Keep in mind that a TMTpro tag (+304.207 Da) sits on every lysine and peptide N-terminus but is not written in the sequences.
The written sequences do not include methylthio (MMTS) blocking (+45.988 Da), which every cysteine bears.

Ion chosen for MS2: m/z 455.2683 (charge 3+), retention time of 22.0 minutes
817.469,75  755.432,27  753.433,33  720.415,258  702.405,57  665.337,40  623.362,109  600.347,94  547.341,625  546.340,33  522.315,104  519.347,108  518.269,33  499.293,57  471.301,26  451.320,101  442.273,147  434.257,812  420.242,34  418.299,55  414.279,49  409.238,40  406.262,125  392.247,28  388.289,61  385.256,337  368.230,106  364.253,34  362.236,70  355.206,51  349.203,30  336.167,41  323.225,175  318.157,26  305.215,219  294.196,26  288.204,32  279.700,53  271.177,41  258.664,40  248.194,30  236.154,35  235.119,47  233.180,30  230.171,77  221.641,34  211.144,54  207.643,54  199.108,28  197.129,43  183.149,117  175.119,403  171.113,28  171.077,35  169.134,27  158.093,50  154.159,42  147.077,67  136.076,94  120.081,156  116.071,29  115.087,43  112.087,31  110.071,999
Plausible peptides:
  ELPPTHPIR (99%)
Modifications: only the fixed ones
Precursor error: -8.3 ppm
Intensity explained: 70%
Cleavages seen: 8 of 8
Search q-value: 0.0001
Taxon: Homo sapiens
Observed mass: 1362.783 Da
Fragment matches: 110.071 Imm-H, 112.087 Imm-R-NH3, 158.093 y(1)-NH3, 171.113 internal-PT-CO, 175.119 y(1), 183.149 internal-LP-CO, 199.108 internal-PT, 211.144 internal-LP, 235.119 internal-HP, 271.177 y(2)-NH3, 288.204 y(2), 305.215 tag ion, 318.157 internal-PTH-H2O, 336.167 internal-PTH, 368.230 y(3)-NH3, 385.256 y(3), 406.262 a(1), 409.238 y(7)++, 434.257 b(1), 519.347 a(2), 522.315 y(4), 547.341 b(2), 623.362 y(5), 702.405 y(6)-H2O, 720.415 y(6), 817.469 y(7)

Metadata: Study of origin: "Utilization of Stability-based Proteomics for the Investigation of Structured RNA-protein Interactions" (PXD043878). Sample organism: Homo sapiens. Recorded for this sample: strain: LNCaP; material: nuclear lysate. Protease: trypsin. For these measurements the instrument was Orbitrap Exploris 480 and fragmentation was done by HCD.